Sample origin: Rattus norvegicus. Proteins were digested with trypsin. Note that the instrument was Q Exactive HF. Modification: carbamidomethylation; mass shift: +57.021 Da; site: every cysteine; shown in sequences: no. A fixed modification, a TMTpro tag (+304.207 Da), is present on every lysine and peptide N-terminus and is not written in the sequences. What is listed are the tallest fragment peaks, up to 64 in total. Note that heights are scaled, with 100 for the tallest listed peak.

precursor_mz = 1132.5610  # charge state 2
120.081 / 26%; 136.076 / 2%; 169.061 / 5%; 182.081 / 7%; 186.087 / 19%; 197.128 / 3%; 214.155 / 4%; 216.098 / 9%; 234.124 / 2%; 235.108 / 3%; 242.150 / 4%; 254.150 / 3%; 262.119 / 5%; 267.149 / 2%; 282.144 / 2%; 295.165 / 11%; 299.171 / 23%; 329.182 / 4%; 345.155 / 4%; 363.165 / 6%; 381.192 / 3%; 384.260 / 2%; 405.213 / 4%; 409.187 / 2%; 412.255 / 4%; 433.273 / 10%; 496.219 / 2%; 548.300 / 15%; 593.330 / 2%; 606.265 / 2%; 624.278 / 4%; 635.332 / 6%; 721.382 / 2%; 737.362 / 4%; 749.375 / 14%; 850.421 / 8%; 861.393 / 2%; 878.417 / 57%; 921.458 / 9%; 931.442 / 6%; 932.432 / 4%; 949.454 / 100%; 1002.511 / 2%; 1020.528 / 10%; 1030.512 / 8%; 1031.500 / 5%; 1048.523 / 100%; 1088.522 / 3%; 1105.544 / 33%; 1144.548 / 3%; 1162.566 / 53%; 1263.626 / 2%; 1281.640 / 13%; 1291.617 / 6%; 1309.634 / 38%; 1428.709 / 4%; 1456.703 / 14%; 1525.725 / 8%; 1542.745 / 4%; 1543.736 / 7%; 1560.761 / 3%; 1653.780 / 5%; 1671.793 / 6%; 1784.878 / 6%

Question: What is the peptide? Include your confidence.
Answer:
- QDSNEAVGGFFSQIGQLY	0.99

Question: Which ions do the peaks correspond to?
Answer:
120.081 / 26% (imm F); 136.076 / 2% (imm Y); 169.061 / 5% (unassigned); 182.081 / 7% (y1); 186.087 / 19% (int(GQ)); 197.128 / 3% (unassigned); 214.155 / 4% (int(QI-CO)); 216.098 / 9% (int(SQ)); 234.124 / 2% (unassigned); 235.108 / 3% (int(FS)); 242.150 / 4% (int(QI)); 254.150 / 3% (unassigned); 262.119 / 5% (int(GGF)); 267.149 / 2% (unassigned); 282.144 / 2% (unassigned); 295.165 / 11% (y2); 299.171 / 23% (int(QIG)); 329.182 / 4% (int(SQI)); 345.155 / 4% (int(FSQ-H2O)); 363.165 / 6% (int(FSQ)); 381.192 / 3% (unassigned); 384.260 / 2% (unassigned); 405.213 / 4% (y3-H2O); 409.187 / 2% (int(GGFF)); 412.255 / 4% (int(IGQL)); 433.273 / 10% (b1); 496.219 / 2% (unassigned); 548.300 / 15% (b2); 593.330 / 2% (y5); 606.265 / 2% (unassigned); 624.278 / 4% (unassigned); 635.332 / 6% (b3); 721.382 / 2% (y6); 737.362 / 4% (unassigned); 749.375 / 14% (b4); 850.421 / 8% (a5); 861.393 / 2% (b5-NH3); 878.417 / 57% (b5); 921.458 / 9% (a6); 931.442 / 6% (b6-H2O); 932.432 / 4% (b6-NH3); 949.454 / 100% (b6); 1002.511 / 2% (unassigned); 1020.528 / 10% (a7); 1030.512 / 8% (b7-H2O); 1031.500 / 5% (b7-NH3); 1048.523 / 100% (b7); 1088.522 / 3% (b8-NH3); 1105.544 / 33% (b8); 1144.548 / 3% (b9-H2O); 1162.566 / 53% (b9); 1263.626 / 2% (unassigned); 1281.640 / 13% (a10); 1291.617 / 6% (b10-H2O); 1309.634 / 38% (b10); 1428.709 / 4% (a11); 1456.703 / 14% (b11); 1525.725 / 8% (b12-H2O); 1542.745 / 4% (unassigned); 1543.736 / 7% (b12); 1560.761 / 3% (unassigned); 1653.780 / 5% (b13-H2O); 1671.793 / 6% (b13); 1784.878 / 6% (b14)